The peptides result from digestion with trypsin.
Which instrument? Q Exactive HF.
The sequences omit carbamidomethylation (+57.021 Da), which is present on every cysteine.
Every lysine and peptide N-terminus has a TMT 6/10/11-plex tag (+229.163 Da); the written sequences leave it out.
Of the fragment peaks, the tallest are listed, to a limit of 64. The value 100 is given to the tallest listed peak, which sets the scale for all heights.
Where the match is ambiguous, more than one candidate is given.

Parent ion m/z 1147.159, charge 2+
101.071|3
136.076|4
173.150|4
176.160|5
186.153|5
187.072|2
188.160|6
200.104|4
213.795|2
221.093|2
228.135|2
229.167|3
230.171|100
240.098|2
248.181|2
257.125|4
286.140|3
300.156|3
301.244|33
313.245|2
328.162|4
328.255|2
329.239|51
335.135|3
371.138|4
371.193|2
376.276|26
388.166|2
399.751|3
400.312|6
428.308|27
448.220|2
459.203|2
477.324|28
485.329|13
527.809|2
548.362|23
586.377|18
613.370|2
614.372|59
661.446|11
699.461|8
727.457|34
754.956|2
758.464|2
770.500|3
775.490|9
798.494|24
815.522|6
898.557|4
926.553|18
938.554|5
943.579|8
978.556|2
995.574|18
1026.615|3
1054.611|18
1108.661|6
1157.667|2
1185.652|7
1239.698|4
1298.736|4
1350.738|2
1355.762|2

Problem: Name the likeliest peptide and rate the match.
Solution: VVGELAQQMIGYNLATK, 0.99

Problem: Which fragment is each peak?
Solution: 101.071: immonium Q, 136.076: immonium Y, 187.072: GE internal, 200.104: AQ internal, 221.093: GY internal, 228.135: NL internal, 230.171: whole tag, 257.125: QQ internal, 286.140: VGE internal, 300.156: GEL internal, 301.244: a1, 328.162: AQQ internal, 329.239: b1, 335.135: GYN internal, 371.193: GELA internal, 376.276: y1, 388.166: QQM internal, 400.312: a2, 428.308: b2, 448.220: IGYN internal, 459.203: AQQM internal, 477.324: y2, 485.329: b3, 548.362: y3, 586.377: a4, 614.372: b4, 661.446: y4, 699.461: a5, 727.457: b5, 758.464: y5-NH3, 770.500: a6, 775.490: y5, 798.494: b6, 898.557: a7, 926.553: b7, 938.554: y6, 978.556: y7-NH3, 995.574: y7, 1026.615: a8, 1054.611: b8, 1108.661: y8, 1185.652: b9, 1239.698: y9, 1298.736: b10, 1350.738: y10-NH3, 1355.762: b11

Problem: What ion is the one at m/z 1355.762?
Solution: m/z 1355.762, ion b11, the first 11 residues (VVGELAQQMIG), charge 1+.

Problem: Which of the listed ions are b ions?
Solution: b1, b2, b3, b4, b5, b6, b7, b8, b9, b10 and b11.

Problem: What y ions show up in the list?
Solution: y1, y2, y3, y4, y5, y6, y7, y8 and y9.